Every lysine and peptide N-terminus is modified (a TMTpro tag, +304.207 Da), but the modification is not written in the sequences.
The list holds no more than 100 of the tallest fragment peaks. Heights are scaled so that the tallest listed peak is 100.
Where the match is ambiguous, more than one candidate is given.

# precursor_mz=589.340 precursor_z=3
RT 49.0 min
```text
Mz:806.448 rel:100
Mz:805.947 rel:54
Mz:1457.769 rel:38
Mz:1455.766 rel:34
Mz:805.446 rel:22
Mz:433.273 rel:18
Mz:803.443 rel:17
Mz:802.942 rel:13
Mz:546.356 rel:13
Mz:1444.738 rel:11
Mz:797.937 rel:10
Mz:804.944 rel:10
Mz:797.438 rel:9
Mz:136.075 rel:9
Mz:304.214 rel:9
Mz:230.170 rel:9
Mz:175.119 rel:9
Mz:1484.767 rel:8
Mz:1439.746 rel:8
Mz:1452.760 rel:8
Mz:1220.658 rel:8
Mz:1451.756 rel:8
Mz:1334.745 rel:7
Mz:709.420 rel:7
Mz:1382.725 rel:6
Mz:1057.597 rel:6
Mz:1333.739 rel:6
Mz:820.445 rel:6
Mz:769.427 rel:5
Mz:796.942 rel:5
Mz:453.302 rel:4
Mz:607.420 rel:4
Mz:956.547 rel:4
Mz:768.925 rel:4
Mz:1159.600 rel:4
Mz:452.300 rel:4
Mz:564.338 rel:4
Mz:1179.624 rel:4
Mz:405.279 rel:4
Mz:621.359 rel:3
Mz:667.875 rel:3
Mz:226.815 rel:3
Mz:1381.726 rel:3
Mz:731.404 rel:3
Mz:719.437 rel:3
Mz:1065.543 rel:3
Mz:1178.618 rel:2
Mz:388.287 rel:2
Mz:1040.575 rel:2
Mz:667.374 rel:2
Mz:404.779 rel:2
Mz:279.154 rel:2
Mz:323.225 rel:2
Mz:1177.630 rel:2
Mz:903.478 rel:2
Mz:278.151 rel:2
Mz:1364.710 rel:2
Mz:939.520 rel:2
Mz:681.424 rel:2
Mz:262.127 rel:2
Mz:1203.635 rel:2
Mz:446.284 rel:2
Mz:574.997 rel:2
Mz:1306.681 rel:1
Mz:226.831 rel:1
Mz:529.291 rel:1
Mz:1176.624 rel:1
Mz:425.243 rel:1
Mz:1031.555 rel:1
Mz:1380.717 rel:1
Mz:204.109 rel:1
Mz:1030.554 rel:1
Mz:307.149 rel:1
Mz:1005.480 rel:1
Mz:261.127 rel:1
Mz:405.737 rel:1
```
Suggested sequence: QLYTGYEKR
Estimated confidence: firm
Mods: only the fixed ones
Cleavages seen: 7 of 8
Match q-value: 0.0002
Neutral mass: 1764.998 Da
Stretches of unproven order: G5-Y6
Peaks accounted for:
mz,ion
175.119,y1
607.420,y2
304.214,y2 2+
956.547,y5
1057.597,y6
1220.658,y7
1333.739,y8
667.374,y8 2+
433.273,b1
546.356,b2
709.420,b3
1030.554,b6
1159.600,b7
719.437,y3-NH3
939.520,y5-NH3
1040.575,y6-NH3
1203.635,y7-NH3
405.279,a1
681.424,a3
136.075,Y immonium
667.875,y8 2+ 13C
1031.555,b6 13C
1334.745,y8 13C

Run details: The peptides result from digestion with trypsin. The measurements were made on Orbitrap Fusion Lumos.